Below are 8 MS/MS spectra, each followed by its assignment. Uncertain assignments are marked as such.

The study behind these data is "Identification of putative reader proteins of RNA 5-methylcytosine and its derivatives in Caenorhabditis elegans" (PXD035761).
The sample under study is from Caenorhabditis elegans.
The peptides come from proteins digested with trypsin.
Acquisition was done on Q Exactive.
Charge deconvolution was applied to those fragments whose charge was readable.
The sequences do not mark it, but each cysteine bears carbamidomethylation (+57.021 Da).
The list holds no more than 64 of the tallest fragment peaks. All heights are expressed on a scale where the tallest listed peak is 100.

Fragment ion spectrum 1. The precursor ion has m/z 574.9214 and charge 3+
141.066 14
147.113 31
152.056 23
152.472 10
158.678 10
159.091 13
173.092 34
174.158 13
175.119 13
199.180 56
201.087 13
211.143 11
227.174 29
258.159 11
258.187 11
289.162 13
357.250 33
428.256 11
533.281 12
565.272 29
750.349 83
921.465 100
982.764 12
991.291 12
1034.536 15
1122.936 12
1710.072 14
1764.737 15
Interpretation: AEAFGNYGYGQFENR
Confidence: 90%
Modifications: none; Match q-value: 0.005
What each peak is: a2 (173.092), y1 (175.119), b2 (201.087), y2 (289.162), y4 (565.272), y6 (750.349)

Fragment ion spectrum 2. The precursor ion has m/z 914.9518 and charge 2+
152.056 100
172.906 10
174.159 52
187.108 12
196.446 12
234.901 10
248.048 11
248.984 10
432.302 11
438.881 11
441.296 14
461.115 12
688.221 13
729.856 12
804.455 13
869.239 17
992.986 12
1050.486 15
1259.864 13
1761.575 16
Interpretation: SVFFANISSDGVEVETK
Confidence: 60%
What each peak is: b2 (187.108), y10 (1050.486)

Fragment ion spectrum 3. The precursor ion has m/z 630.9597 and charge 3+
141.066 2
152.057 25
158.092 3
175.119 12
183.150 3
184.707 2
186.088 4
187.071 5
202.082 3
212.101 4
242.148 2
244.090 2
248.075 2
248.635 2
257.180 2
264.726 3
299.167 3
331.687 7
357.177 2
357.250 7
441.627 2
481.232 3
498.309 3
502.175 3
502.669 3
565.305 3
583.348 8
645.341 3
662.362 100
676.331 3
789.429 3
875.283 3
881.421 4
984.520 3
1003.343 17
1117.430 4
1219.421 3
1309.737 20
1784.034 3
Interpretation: SGM[+15.9949]SHDEDQLIPNLYR
Confidence: 90%
Modifications: oxidation on M3; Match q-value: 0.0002
What each peak is: y1-17 (158.092), y1 (175.119), internal PN (212.101), internal QL (242.148), internal DQ (244.090), y5^2 (331.687), internal DQL (357.177), b9^2 (502.175), y4 (565.305), y5-17 (645.341), y5 (662.362), b8 (875.283), b9 (1003.343)

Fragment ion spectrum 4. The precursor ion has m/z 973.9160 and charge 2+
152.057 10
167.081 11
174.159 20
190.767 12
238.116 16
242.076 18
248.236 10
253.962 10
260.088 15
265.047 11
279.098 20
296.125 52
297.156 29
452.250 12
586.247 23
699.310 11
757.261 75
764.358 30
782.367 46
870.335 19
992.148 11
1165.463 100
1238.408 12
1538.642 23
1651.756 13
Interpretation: GSDAPSAPVPAQDDDDLYN
Confidence: 90%
Modifications: none; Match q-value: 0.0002
What each peak is: b3-18 (242.076), b3 (260.088), y2-17 (279.098), y2 (296.125), internal PAQ (297.156), internal PSAPV (452.250), b7 (586.247), b9-18 (764.358), b9 (782.367), y10 (1165.463)

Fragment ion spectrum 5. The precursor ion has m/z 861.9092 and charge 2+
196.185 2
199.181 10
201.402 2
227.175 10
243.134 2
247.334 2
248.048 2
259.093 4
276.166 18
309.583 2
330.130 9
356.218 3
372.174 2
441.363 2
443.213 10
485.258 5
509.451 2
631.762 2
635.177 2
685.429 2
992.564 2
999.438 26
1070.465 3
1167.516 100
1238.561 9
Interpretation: IIEEAPAPNMEHDTR
Confidence: 99%
Modifications: none; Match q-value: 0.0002
What each peak is: a2 (199.181), b2 (227.175), internal IE (243.134), internal EE (259.093), y2 (276.166), internal EEA (330.130), b3 (356.218), internal IEE (372.174), internal IEEA (443.213), b4 (485.258), y8 (999.438), y9 (1070.465), y10 (1167.516), y11 (1238.561)

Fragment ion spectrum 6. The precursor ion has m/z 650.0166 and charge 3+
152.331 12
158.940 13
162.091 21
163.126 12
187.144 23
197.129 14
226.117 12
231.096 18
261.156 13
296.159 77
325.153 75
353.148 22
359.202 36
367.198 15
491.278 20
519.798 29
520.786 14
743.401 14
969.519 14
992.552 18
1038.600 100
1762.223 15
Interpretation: [-17.0265]-QLAAETELAPVVLSTSHAK
Confidence: 60%
What each peak is: a2 (197.129), internal ET (231.096), b3 (296.159), b4 (367.198), y10^2 (519.798), y7 (743.401)

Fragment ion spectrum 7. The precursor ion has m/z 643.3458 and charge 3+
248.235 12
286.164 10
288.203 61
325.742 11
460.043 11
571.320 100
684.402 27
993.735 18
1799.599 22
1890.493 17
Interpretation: YQAEGAGILNNILPADIR
Confidence: 60%
What each peak is: y5^2 (286.164), y2 (288.203), y5 (571.320), y6 (684.402)

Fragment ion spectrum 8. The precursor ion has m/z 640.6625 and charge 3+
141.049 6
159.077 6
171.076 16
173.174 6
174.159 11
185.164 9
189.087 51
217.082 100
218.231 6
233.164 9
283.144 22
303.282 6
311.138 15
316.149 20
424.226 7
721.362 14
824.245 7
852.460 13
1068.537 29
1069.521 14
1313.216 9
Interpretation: SEVIYFLSEYSTRPTK
Confidence: 90%
Modifications: none; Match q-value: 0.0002
What each peak is: a2 (189.087), b2 (217.082), internal YF-28 (283.144), internal YF (311.138), b3 (316.149), internal IYF (424.226), b6-18 (721.362), b7 (852.460), b9 (1068.537)